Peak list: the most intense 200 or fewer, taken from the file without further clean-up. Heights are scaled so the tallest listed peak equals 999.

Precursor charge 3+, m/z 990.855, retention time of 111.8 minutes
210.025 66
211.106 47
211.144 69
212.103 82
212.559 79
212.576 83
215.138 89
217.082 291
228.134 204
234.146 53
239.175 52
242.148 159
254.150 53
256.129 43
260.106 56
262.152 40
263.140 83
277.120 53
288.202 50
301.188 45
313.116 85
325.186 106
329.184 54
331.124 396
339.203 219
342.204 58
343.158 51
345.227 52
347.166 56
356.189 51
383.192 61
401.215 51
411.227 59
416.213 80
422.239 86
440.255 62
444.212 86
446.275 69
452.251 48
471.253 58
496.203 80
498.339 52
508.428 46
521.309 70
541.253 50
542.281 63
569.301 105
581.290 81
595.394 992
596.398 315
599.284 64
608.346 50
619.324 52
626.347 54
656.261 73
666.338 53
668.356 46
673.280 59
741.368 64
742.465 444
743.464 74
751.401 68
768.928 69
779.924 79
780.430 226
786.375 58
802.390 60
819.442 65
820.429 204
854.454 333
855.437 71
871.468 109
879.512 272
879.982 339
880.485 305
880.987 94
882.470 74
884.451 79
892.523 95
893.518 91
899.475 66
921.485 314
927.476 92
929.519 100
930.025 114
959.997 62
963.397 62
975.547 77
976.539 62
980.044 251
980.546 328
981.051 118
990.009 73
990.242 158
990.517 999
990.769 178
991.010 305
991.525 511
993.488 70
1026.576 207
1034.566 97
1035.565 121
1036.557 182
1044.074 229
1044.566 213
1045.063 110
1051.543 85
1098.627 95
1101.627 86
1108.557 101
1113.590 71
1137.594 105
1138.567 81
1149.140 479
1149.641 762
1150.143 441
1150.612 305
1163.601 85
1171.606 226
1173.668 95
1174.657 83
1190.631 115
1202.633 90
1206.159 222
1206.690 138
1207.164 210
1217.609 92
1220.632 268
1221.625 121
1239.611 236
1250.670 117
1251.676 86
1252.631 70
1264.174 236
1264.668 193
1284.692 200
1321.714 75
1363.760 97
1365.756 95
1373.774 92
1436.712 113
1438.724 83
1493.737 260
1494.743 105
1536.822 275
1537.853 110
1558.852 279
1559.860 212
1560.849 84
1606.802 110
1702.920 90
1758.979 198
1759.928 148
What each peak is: 990.517 precursor+++ | 595.394 y5+ | 1149.641 y20++ isotope | 1149.140 y20++ | 742.465 y6+ | 1150.143 y20++ 2nd isotope | 331.124 b3+ | 879.982 y15++ | 980.546 y17++ isotope | 596.398 y5+ isotope | 880.485 y23+++ | 217.082 b2+ | 1558.852 y13+ | 879.512 y7+ | 980.044 y17++ | 1044.074 y18++ | 780.430 y13++ isotope | 1206.159 y21++ | 339.203 internal PIQ | 1559.860 y13+ isotope | 1026.576 y8+ | 1758.979 y15+ | 1035.565 y18-NH3++ | 981.051 y17++ 2nd isotope | 930.025 y16++ isotope | 871.468 y15-NH3++ | 325.186 internal NPI | 929.519 y16++ | 1173.668 y9+ | 1373.774 y11+ | 444.212 b4+ | 313.116 b3-H2O+ | 416.213 a4+ | 779.924 y13++ | 743.464 y6+ isotope | 656.261 b6-NH3+ | 440.255 y7++ | 673.280 b6+ | 329.184 internal QTV | 626.347 internal PIQTVS | 498.339 y4+ | 343.158 internal NLD | 288.202 y2+
Sequence: SENLDNPIQTVSLGQSLFFHFPPLLR via the M+1 peak, high
Molecular formula: C137H209N35O39; Bonds covered: 18 of 25; Measured neutral mass: 2969.543 Da (M+1 peak); Order not shown by the fragments: S1-E2, P7-I8, S12-L13, G14-Q15, S16-L17, P23-L24, L25-R26

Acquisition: This one is from Homo sapiens. The digestion used trypsin. Precursors were fragmented using HCD.